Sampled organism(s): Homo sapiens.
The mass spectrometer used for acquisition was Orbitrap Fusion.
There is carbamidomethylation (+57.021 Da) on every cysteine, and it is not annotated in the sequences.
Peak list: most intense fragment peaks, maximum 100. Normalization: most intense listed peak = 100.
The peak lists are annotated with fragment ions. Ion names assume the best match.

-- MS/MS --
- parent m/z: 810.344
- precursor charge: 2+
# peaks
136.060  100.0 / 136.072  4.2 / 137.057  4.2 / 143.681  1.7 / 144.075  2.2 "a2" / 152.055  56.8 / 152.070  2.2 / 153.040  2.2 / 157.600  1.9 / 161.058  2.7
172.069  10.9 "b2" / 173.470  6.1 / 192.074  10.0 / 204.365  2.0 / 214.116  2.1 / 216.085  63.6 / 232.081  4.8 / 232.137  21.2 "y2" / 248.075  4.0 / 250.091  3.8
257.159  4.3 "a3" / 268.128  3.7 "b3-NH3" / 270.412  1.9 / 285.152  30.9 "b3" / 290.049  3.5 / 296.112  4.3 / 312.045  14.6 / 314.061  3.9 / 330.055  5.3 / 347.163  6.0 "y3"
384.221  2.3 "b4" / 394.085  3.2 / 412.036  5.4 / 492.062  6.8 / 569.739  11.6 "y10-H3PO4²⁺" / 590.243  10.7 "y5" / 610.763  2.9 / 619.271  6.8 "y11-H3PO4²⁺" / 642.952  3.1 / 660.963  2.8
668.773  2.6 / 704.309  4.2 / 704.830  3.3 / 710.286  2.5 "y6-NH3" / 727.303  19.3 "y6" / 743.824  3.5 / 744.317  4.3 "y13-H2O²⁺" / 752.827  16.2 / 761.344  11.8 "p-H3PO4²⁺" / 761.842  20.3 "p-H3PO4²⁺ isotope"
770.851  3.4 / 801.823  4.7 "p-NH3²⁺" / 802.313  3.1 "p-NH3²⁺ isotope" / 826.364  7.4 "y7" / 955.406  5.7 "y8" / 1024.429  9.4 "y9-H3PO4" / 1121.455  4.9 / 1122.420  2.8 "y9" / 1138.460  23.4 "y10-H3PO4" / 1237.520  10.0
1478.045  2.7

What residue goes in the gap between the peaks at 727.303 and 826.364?
The gap equals 99.061 and corresponds to valine (V), which has a residue mass of 99.068.

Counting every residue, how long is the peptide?
The peptide is 14 residues long.

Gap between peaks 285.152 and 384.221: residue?
The peaks are 99.069 apart, matching valine (V) with residue mass 99.068.

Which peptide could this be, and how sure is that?
- NGLVNS[Phospho]EVHNEDGR (confidence 99%)

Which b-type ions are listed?
b2, b3 and b4.

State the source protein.
Transmembrane protein 106B (TMEM106B, Q9NUM4), residues 28 to 41.

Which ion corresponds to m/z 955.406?
Assignment for m/z 955.406: y8, i.e. the last 8 residues (EVHNEDGR), charge 1+.

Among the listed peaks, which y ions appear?
y2, y3, y5, y6, y7, y8 and y9.